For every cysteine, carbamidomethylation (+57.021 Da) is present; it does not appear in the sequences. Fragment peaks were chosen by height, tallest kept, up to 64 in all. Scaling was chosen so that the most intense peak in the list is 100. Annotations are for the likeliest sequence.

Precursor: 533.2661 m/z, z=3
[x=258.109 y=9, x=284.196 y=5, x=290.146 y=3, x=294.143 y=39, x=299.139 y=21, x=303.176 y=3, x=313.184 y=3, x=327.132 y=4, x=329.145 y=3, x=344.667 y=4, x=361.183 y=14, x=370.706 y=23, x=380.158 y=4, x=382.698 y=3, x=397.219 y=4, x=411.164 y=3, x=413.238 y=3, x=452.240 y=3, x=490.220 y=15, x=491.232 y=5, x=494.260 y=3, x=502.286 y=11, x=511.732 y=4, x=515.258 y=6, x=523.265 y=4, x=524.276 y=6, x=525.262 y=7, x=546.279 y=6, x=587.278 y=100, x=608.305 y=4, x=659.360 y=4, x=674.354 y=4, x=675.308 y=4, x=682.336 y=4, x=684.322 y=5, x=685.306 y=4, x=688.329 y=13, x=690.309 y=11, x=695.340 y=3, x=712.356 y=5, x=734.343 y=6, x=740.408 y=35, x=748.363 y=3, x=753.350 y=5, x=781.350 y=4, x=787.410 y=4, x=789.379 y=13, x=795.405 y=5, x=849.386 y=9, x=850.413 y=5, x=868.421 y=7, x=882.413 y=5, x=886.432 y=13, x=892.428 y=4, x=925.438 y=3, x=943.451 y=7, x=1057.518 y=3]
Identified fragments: 290.146 is y2 | 361.183 is y3 | 490.220 is y4 | 587.278 is y5 | 294.143 is y5^2+ | 688.329 is y6 | 344.667 is y6^2+ | 789.379 is y7 | 886.432 is y8 | 943.451 is y9 | 284.196 is b3 | 413.238 is b4 | 712.356 is b8 | 868.421 is y8-H2O | 925.438 is y9-H2O | 684.322 is y14-H2O^2+ | 734.343 is y15-NH3^2+ | 695.340 is b8-NH3 | 258.109 is internal-AEG | 329.145 is internal-AEGA
Match: LVAEGANGPTTPEADR
Conf.: very strong
Alternatives: none in contention
Modifications: none
Elemental formula: C66H108N20O26
Error: +1.3 ppm
Neutral mass: 1596.776 Da
Order taken from the database: L1-A3, G5-N7, D15-R16

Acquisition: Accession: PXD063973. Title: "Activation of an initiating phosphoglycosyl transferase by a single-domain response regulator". Sampled organism(s): Myxococcus xanthus DK 1622. Conditions of this sample: strain: DK1622 background; material: cells. Protease used: trypsin. Spectra were recorded on Orbitrap Exploris 480 using HCD fragmentation.